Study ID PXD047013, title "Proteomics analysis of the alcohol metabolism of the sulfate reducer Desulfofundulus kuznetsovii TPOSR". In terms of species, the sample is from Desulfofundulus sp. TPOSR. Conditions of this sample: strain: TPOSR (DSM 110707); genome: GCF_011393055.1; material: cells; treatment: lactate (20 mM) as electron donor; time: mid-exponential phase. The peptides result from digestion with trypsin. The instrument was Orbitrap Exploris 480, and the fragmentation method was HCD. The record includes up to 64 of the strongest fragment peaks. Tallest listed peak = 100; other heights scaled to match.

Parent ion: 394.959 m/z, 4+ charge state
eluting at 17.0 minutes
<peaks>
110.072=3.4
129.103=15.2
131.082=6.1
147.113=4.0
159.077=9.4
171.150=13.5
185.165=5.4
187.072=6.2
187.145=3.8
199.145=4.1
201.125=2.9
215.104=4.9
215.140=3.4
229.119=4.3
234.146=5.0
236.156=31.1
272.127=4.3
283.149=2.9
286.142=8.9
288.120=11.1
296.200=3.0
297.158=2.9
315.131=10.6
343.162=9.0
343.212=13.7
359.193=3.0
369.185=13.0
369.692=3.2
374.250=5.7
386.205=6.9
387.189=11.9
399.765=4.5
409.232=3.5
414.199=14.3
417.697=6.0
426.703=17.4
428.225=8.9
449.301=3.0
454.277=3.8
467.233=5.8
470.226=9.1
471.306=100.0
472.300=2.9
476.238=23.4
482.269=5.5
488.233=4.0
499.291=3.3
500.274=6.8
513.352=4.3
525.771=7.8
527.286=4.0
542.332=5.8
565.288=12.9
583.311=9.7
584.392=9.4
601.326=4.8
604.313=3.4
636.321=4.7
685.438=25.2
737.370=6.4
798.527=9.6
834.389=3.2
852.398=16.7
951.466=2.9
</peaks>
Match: AGVDAIVVDTAHGHSK, probability 99%
PTMs: none | Calculated monoisotopic mass: 1575.8005 Da | Explained intensity: 40% | Cleavages seen: 11 of 15 | Protein match: Inosine-5'-monophosphate dehydrogenase (guaB, A0A1M6CIL3) | Neutral mass: 1575.807 Da | Order not shown by the fragments: A1-D4, G13-H14
Fragment annotation:
<peaks>
110.072=3.4 [imm(H)]
129.103=15.2 [y1-H2O]
131.082=6.1 [unknown]
147.113=4.0 [y1]
159.077=9.4 [unknown]
171.150=13.5 [unknown]
185.165=5.4 [unknown]
187.072=6.2 [unknown]
187.145=3.8 [unknown]
199.145=4.1 [unknown]
201.125=2.9 [unknown]
215.104=4.9 [unknown]
215.140=3.4 [unknown]
229.119=4.3 [unknown]
234.146=5.0 [y2]
236.156=31.1 [unknown]
272.127=4.3 [GVD internal]
283.149=2.9 [y5²⁺]
286.142=8.9 [VDA internal]
288.120=11.1 [DTA internal]
296.200=3.0 [unknown]
297.158=2.9 [unknown]
315.131=10.6 [unknown]
343.162=9.0 [b4]
343.212=13.7 [unknown]
359.193=3.0 [unknown]
369.185=13.0 [y7²⁺]
369.692=3.2 [unknown]
374.250=5.7 [unknown]
386.205=6.9 [a5]
387.189=11.9 [VDTA internal]
399.765=4.5 [unknown]
409.232=3.5 [unknown]
414.199=14.3 [b5]
417.697=6.0 [y8-H2O²⁺]
426.703=17.4 [y8²⁺]
428.225=8.9 [y4]
449.301=3.0 [unknown]
454.277=3.8 [unknown]
467.233=5.8 [y9-H2O²⁺]
470.226=9.1 [unknown]
471.306=100.0 [unknown]
472.300=2.9 [unknown]
476.238=23.4 [y9²⁺]
482.269=5.5 [unknown]
488.233=4.0 [unknown]
499.291=3.3 [a6]
500.274=6.8 [unknown]
513.352=4.3 [unknown]
525.771=7.8 [y10²⁺]
527.286=4.0 [b6]
542.332=5.8 [unknown]
565.288=12.9 [y5]
583.311=9.7 [unknown]
584.392=9.4 [unknown]
601.326=4.8 [unknown]
604.313=3.4 [unknown]
636.321=4.7 [y6]
685.438=25.2 [unknown]
737.370=6.4 [y7]
798.527=9.6 [unknown]
834.389=3.2 [y8-H2O]
852.398=16.7 [y8]
951.466=2.9 [y9]
</peaks>